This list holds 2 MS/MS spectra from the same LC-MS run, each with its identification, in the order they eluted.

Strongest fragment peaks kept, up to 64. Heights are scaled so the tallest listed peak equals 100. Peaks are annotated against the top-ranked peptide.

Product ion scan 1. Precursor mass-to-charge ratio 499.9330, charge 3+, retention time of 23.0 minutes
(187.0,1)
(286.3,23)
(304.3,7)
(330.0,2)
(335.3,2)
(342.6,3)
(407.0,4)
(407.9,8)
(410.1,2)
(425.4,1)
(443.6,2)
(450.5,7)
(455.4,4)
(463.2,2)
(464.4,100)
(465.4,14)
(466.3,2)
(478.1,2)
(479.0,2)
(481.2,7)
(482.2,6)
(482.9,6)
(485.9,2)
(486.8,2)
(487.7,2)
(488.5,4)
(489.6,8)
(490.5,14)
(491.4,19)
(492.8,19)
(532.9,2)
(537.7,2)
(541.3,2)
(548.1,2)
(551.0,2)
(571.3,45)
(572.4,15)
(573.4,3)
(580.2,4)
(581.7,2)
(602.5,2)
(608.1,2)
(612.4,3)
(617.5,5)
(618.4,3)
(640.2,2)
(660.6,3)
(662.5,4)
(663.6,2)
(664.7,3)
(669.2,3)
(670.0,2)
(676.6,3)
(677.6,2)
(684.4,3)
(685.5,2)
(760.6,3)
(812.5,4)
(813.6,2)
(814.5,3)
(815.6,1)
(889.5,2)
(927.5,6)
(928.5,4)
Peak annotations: 571.3 = y5 | 286.3 = y5^2 | 684.4 = y6 | 481.2 = b5 | 814.5 = b8 | 407.9 = b8^2 | 927.5 = b9 | 464.4 = b9^2 | 612.4 = b12^2 | 676.6 = b13^2 | 572.4 = y5 13C | 685.5 = y6 13C | 928.5 = b9 13C
Peptide: LRPGGSDMLPAQQK
Confidence: 99%

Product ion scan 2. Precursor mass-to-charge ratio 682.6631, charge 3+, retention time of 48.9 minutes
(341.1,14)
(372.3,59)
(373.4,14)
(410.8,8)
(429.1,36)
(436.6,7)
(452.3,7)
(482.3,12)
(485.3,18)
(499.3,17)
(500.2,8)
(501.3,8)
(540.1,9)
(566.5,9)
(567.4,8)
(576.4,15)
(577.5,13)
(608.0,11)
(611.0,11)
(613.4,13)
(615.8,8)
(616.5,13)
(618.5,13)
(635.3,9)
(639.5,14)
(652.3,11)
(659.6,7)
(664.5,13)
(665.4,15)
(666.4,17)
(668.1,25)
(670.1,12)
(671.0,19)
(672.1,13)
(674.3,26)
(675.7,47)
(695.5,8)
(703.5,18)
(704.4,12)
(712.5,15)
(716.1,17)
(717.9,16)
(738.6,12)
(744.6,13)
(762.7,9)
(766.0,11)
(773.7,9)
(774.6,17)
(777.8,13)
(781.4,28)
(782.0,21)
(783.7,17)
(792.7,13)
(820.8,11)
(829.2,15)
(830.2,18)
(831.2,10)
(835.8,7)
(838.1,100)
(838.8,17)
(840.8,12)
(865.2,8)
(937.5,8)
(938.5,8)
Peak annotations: 372.3 = y3 | 485.3 = y4 | 616.5 = y5 | 744.6 = y6 | 611.0 = y11^2 | 668.1 = y12^2 | 774.6 = y14^2 | 937.5 = y17^2 | 499.3 = b5 | 613.4 = b6 | 712.5 = b7 | 716.1 = b14^2 | 781.4 = b15^2 | 838.1 = b16^2 | 695.5 = b7-NH3 | 373.4 = y3 13C | 500.2 = b5 13C
Peptide: GDVNLNVNMGSNSQMIPQK
Confidence: 99%

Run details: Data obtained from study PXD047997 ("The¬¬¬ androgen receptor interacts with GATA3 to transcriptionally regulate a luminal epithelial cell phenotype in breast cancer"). Derived from Homo sapiens. The sample: material: breast cancer cell line chromatin; extract: chromatin immunoprecipitation (RIME). The peptides result from digestion with trypsin. Instrument used: LTQ Orbitrap Velos. Fragmentation used: CID. Fragment m/z values are accurate only to about 0.5.